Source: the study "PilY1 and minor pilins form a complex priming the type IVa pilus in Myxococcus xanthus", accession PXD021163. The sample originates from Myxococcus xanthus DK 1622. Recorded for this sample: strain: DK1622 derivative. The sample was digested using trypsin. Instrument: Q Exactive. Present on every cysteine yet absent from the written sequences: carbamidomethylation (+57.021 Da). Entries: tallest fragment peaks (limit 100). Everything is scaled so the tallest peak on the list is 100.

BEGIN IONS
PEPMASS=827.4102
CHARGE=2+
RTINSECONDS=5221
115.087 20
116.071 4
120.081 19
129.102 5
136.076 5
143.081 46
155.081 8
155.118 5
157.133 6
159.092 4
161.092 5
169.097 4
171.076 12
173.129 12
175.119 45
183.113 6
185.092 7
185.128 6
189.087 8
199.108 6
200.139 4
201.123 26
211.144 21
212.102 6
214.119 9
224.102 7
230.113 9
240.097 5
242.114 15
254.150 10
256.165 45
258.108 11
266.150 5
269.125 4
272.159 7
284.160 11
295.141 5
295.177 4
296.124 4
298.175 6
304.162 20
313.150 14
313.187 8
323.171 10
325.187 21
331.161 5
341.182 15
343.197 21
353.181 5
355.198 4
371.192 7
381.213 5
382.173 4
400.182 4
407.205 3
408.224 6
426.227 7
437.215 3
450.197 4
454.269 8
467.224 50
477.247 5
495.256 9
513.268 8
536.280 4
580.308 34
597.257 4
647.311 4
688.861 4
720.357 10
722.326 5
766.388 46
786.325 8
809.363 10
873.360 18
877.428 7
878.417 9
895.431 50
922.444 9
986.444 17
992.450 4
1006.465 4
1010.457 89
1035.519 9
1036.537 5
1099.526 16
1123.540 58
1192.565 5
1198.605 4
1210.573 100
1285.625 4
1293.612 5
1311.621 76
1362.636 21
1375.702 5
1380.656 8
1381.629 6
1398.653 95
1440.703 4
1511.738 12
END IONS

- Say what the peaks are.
  175.119 y1, 304.162 y2, 467.224 y3, 580.308 y4, 766.388 y5, 895.431 y6, 1010.457 y7, 1123.540 y8, 1210.573 y9, 1311.621 y10, 1398.653 y11, 1511.738 y12, 143.081 b2, 256.165 b3, 343.197 b4, 450.197 y3-NH3, 877.428 y6-H2O, 992.450 y7-H2O, 1192.565 y9-H2O, 1293.612 y10-H2O, 647.311 y10-H2O^2, 1381.629 y11-NH3, 325.187 b4-H2O, 513.268 b6-H2O, 115.087 a2, 157.133 internal AL-CO, 161.092 internal ST-CO, 171.076 internal ST-H2O, 173.129 internal LS-CO, 183.113 internal LS-H2O, 185.128 internal AL, 189.087 internal ST, 201.123 internal LS, 254.150 internal ALS-H2O, 272.159 internal ALS, 136.076 Y immonium, 159.092 W immonium

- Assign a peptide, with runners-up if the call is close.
  AALSTSLDEWLYER (confidence 0.99)
Likely also present: VNPGSVILSGEM(ox)MFR, 2+, precursor 826.91. Ions: 214.119 b2, 786.325 y6, 873.360 y7, 986.444 y8, 1099.526 y9, 1285.625 y11